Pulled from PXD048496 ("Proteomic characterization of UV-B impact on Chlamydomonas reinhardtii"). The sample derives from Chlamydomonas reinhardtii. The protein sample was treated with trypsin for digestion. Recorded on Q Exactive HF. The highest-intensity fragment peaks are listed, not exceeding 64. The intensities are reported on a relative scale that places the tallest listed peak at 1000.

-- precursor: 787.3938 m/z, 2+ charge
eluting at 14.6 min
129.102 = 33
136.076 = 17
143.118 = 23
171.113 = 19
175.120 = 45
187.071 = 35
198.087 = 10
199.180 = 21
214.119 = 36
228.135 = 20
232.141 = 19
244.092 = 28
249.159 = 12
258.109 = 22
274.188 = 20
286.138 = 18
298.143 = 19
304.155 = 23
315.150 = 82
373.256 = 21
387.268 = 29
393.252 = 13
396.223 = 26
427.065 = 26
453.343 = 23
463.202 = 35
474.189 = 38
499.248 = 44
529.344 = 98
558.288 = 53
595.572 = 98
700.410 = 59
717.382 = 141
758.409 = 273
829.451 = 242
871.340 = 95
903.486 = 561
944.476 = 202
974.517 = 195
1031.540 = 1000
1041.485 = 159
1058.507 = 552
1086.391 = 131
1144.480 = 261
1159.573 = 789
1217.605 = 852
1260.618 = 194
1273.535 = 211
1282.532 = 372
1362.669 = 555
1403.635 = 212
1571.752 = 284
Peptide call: AVGEGEGASVNTEVVR, very high, 99%
Mods: none
Calculated mass: 1572.7744 Da
Explained intensity: 36%
Bond coverage: 10 of 15
Source protein: Tr-type G domain-containing protein (CHLRE_01g006150v5, A0A2K3E517)
Precursor neutral mass: 1572.773 Da
Stretches of unproven order: A1-V2, G5-E6, S9-V10, N11-E13
Fragment ions: 143.118 [a2]; 171.113 [b2]; 175.120 [y1]; 228.135 [b3]; 244.092 [int GEG]; 258.109 [int EGA]; 274.188 [y2]; 286.138 [int VGE]; 373.256 [y3]; 717.382 [y6]; 903.486 [y8]; 974.517 [y9]; 1031.540 [y10]; 1217.605 [y12]